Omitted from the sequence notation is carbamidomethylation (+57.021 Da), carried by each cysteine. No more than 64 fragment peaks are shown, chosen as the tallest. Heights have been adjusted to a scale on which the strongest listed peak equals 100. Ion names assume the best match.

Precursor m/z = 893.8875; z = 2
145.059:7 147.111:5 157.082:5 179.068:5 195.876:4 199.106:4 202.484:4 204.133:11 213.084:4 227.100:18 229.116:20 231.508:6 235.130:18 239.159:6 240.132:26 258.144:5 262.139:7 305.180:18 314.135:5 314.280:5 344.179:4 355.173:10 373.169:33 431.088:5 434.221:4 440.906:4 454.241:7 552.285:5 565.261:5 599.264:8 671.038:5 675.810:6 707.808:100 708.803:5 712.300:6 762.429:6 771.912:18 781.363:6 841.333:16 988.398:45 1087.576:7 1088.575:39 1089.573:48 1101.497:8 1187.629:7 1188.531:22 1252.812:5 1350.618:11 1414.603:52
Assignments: 147.111 y1, 204.133 y2, 305.180 y3, 434.221 y4, 565.261 y5, 712.300 y6, 841.333 y7, 988.398 y8, 1101.497 y9, 1188.531 y10, 1414.603 y12, 707.808 y12 2+, 145.059 b2, 258.144 b3, 373.169 b4, 599.264 b6, 1350.618 y12-CH4SO, 675.810 y12-CH4SO 2+, 240.132 b3-H2O, 781.363 b8-H2O, 199.106 internal-PE-CO, 213.084 internal-DP, 227.100 internal-PE, 229.116 internal-LD
Top hit: GSLDPESIFEM[+15.9949]METGK
Conf.: fairly high
Formula: C75H119N17O29S2
Precursor error: -11.0 ppm
Cleavages seen: 13 of 15
Protein: Exosome complex component RRP42 (EXOSC7, Q15024)
Precursor neutral mass: 1785.760 Da

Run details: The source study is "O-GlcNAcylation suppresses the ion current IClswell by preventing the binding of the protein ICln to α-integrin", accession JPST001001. Species sampled: Homo sapiens. Protease used: trypsin. Mass spectrometer used: Q Exactive.